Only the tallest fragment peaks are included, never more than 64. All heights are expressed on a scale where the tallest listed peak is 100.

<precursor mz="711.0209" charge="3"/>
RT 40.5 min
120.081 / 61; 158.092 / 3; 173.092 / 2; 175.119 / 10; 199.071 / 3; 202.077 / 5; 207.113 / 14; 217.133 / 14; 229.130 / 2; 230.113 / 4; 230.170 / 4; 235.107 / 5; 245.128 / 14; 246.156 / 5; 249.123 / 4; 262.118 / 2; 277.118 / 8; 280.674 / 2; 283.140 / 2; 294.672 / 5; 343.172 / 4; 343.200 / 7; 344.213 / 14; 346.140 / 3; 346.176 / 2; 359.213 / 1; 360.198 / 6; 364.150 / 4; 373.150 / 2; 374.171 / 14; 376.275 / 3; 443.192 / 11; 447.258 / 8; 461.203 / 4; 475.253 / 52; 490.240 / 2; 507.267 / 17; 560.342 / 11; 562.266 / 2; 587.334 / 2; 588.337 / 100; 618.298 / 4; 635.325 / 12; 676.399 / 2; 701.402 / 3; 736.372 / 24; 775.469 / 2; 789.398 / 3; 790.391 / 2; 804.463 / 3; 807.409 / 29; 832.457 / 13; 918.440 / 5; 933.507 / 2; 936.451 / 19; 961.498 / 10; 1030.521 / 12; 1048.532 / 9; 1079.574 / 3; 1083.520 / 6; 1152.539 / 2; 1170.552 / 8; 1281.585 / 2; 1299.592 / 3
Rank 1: [+229.1629]-NMIPFESFEATQFNAR (near certain)
Explained intensity: 90% | Bond coverage: 14 of 15 | Order taken from the database: P4-F5
Matched peaks: y1+ 175.119; y2+ 246.156; y3+ 360.198; y4+ 507.267; y5+ 635.325; y6+ 736.372; y7+ 807.409; y8+ 936.451; y9+ 1083.520; y10+ 1170.552; y11+ 1299.592; b1+ 344.213; b2+ 475.253; b3+ 588.337; b5+ 832.457; b6+ 961.498; b7+ 1048.532; y1-NH3+ 158.092; y2-NH3+ 229.130; y3-NH3+ 343.172; y4-NH3+ 490.240; y5-NH3+ 618.298; y7-H2O+ 789.398; y8-H2O+ 918.440; y10-H2O+ 1152.539; y11-H2O+ 1281.585; b7-H2O+ 1030.521; a2+ 447.258; a3+ 560.342; a5+ 804.463; a6+ 933.507; int AT 173.092; int SF-CO 207.113; int PF-CO 217.133; int TQ 230.113; int SF 235.107; int PF 245.128; int FE-CO 249.123; int FN 262.118; int FE 277.118; int FES-H2O 346.140; int FES 364.150; int PFE 374.171; int PFES 461.203; Imm-F 120.081; whole tag 230.170

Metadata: Source organism: Chryseobacterium sp. P567. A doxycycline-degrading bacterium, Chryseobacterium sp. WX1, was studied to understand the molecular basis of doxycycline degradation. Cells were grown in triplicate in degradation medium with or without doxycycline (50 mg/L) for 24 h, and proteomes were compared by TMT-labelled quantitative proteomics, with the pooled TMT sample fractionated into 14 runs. The sample: strain: WX1; material: cells; time: 24 h; medium: doxycycline degradation medium. The digestion used trypsin. Precursors were fragmented using HCD; instrument: Orbitrap Exploris 480.